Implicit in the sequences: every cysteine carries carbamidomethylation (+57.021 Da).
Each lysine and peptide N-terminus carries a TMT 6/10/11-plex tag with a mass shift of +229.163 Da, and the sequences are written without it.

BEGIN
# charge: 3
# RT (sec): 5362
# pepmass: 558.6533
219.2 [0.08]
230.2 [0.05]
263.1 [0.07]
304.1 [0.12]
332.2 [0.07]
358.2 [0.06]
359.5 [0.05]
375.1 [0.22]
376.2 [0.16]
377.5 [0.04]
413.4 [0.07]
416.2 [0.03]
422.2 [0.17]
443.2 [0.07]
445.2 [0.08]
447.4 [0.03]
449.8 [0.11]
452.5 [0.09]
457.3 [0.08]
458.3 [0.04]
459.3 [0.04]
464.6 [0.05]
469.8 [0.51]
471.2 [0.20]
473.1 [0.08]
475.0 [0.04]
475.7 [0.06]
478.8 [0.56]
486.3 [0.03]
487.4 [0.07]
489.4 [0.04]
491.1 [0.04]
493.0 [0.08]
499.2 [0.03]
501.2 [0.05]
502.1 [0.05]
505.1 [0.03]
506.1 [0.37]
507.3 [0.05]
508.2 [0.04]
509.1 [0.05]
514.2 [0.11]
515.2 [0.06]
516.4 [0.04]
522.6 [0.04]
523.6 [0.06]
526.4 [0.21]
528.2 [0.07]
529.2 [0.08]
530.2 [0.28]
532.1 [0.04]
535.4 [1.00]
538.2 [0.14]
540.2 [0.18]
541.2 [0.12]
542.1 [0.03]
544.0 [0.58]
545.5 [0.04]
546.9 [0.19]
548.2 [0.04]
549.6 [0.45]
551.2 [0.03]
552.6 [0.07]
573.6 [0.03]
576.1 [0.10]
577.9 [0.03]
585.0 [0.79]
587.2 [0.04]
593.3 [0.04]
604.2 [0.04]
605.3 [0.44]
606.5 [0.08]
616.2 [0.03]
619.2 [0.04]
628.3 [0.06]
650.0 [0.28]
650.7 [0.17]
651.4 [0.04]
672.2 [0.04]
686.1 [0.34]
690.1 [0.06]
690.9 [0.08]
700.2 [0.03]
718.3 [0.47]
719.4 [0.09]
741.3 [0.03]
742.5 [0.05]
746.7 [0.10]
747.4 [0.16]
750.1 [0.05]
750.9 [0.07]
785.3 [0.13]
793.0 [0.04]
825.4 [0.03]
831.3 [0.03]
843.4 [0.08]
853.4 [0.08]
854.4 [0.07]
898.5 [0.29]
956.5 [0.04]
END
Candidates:
  LDAVNTLLVMAER (firm)
Modifications: only the fixed ones
Share of listed intensity explained: 47%
Bond coverage: 9 of 12
Order taken from the database: L1-A3, E12-R13
Assigned peaks:
304.1 → y2
375.1 → y3
416.2 → y7^2
422.2 → b6^2
469.8 → b7-18^2
478.8 → b7^2
501.2 → a3
506.1 → y4
507.3 → y4 M+1
526.4 → b8-18^2
529.2 → b3
535.4 → b8^2
585.0 → b9^2
587.2 → y5-18
605.3 → y5
628.3 → b4
650.7 → b10^2
686.1 → b11^2
718.3 → y6
719.4 → y6 M+1
742.5 → b5
831.3 → y7
843.4 → b6
956.5 → b7

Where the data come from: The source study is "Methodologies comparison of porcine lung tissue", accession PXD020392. Organism: Sus scrofa domesticus. Experimental condition: material: lung tissue; tmt mix: control and hydrogen sulfide inhalation lung samples; fraction: fraction 4. Digestion protease: trypsin. Instrument used: Orbitrap Fusion Lumos. Fragmentation used: CID. Low-resolution MS/MS; allow 0.5 m/z on fragment masses.